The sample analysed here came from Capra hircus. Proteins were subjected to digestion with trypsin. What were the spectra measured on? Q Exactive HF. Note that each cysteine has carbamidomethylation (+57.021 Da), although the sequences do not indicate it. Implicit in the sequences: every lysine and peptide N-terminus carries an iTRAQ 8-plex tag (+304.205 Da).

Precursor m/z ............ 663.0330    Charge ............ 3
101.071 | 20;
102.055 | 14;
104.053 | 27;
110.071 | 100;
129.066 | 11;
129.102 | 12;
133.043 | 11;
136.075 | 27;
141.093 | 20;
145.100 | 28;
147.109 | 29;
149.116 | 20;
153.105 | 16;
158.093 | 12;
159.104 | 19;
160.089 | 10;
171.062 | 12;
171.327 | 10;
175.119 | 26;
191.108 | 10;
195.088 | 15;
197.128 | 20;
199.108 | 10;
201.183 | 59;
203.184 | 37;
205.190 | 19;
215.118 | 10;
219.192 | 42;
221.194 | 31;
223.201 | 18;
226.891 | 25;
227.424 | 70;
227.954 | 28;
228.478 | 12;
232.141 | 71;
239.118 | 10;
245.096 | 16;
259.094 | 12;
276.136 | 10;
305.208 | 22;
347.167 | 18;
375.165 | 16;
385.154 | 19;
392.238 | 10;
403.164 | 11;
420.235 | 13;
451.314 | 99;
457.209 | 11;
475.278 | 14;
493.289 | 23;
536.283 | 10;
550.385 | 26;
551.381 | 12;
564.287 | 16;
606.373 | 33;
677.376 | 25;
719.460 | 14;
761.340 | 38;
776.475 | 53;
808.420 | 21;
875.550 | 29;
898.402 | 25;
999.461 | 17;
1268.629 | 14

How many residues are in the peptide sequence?
Residues: 16.

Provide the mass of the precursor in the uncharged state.
Computed: 1986.077 Da. Method: (m/z − 1.00728) × 3.

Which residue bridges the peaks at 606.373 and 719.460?
The gap is 113.087, which matches leucine or isoleucine (L/I), residue mass 113.084.

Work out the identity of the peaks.
y(1) 175.119 | y(2) 232.141 | y(3) 347.167 | y(7) 761.340 | y(8) 898.402 | y(9) 999.461 | y(12) 1268.629 | b(1) 392.238 | b(2) 493.289 | b(3) 606.373 | b(4) 719.460 | b(5) 776.475 | b(6) 875.550 | y(1)-NH3 158.093 | y(2)-NH3 215.118 | b(2)-H2O 475.278 | imm E 102.055 | imm H 110.071

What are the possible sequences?
STLLGVLTHGELDN[Deamidated]GR [0.99]

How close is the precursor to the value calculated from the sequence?
Taking 663.0302 as the calculated m/z, the error equals +4.2 ppm.

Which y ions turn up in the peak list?
y1, y2, y3, y7, y8, y9 and y12.

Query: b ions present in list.
b1, b2, b3, b4, b5 and b6.

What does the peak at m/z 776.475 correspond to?
Ion: b(5). m/z: 776.475. Corresponds to the first 5 residues (STLLG), charge 1+.